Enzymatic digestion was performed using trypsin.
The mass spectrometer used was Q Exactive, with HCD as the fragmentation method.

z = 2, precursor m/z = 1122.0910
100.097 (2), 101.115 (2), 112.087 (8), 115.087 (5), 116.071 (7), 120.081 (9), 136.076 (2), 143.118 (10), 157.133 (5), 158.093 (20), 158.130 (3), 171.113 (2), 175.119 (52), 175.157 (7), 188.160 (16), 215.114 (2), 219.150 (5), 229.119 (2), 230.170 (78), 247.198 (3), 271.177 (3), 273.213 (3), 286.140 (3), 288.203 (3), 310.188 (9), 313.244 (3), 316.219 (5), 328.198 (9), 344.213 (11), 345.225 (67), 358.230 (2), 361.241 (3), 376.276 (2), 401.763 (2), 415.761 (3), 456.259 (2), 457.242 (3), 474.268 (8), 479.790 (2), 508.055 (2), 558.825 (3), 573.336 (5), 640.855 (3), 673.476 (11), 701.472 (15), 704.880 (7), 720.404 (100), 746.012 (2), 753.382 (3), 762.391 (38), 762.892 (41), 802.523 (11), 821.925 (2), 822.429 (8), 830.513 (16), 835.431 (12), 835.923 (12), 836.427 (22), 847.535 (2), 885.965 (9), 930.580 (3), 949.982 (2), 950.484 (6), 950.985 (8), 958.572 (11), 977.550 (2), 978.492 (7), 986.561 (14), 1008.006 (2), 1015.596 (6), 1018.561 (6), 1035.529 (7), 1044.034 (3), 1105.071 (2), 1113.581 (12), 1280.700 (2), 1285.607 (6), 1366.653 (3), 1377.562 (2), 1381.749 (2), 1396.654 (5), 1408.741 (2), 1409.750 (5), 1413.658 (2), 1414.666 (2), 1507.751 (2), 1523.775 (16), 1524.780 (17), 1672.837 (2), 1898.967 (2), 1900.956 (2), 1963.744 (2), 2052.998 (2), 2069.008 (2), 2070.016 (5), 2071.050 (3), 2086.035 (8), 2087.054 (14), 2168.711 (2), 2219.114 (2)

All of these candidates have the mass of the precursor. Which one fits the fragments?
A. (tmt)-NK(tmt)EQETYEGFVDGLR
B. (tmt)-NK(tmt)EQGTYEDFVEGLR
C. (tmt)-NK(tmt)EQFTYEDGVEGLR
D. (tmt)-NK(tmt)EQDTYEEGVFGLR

Answer: B
b and y ions matched to peaks: 13 for A, 23 for B, 16 for C and 13 for D.

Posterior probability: 0.99
Peak identities:
| m/z | ion |
|---|---|
| 175.119 | y1 |
| 288.203 | y2 |
| 345.225 | y3 |
| 474.268 | y4 |
| 573.336 | y5 |
| 720.404 | y6 |
| 835.431 | y7 |
| 1285.607 | y11 |
| 1413.658 | y12 |
| 950.484 | y14++ |
| 344.213 | b1 |
| 701.472 | b2 |
| 830.513 | b3 |
| 958.572 | b4 |
| 1015.596 | b5 |
| 1408.741 | b8 |
| 704.880 | b8++ |
| 1523.775 | b9 |
| 762.391 | b9++ |
| 835.923 | b10++ |
| 1898.967 | b12 |
| 949.982 | b12++ |
| 978.492 | b13++ |
| 158.093 | y1-NH3 |
| 271.177 | y2-NH3 |
| 328.198 | y3-NH3 |
| 456.259 | y4-H2O |
| 457.242 | y4-NH3 |
| 753.382 | b9-H2O++ |
| 316.219 | a1 |
| 673.476 | a2 |
| 802.523 | a3 |
| 930.580 | a4 |
| 1113.581 | parent-NH3++ |
| 143.118 | internal GL-CO |
| 171.113 | internal GL |
| 229.119 | internal VE |
| 286.140 | internal VEG |
| 112.087 | immonium R-NH3 |
| 120.081 | immonium F |
| 136.076 | immonium Y |
| 230.170 | whole tag |
| 762.892 | b9++ M+1 |
| 836.427 | b10++ M+1 |
| 950.985 | y14++ M+1 |
| 1414.666 | y12 M+1 |
| 1524.780 | b9 M+1 |